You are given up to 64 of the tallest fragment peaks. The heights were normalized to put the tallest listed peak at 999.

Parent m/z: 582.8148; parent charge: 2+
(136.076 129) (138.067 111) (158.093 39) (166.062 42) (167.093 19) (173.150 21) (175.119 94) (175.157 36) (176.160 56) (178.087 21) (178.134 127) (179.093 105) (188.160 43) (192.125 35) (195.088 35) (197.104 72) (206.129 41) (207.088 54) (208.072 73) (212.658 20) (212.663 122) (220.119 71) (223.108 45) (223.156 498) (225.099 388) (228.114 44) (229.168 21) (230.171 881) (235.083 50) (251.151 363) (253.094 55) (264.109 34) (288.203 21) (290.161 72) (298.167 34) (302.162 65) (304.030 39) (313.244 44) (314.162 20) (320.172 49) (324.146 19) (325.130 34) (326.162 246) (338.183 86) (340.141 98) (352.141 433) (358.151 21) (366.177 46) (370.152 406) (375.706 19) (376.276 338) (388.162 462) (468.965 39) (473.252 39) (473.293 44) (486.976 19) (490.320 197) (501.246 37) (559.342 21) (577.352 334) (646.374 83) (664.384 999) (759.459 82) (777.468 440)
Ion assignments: 376.276 is y1, 490.320 is y2, 577.352 is y3, 664.384 is y4, 777.468 is y5, 388.162 is b3, 501.246 is b4, 473.293 is y2-NH3, 559.342 is y3-H2O, 646.374 is y4-H2O, 759.459 is y5-H2O, 370.152 is b3-H2O, 223.108 is a2, 473.252 is a4, 197.104 is int. SH-CO, 207.088 is int. SH-H2O, 223.156 is int. HL-CO, 225.099 is int. SH, 251.151 is int. HL, 320.172 is int. SHL-H2O, 338.183 is int. SHL, 136.076 is imm Y, 230.171 is whole tag
Proposed peptide: YSHLSSNK(+229.16)
Chance of being right: 99%
Explained intensity: 70%; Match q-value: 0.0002; Organism: Mus musculus; Measured neutral mass: 1163.615 Da

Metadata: Source species: Mus musculus. Sample conditions: material: liver. Digestion was done with trypsin. Spectrometer: Q Exactive HF.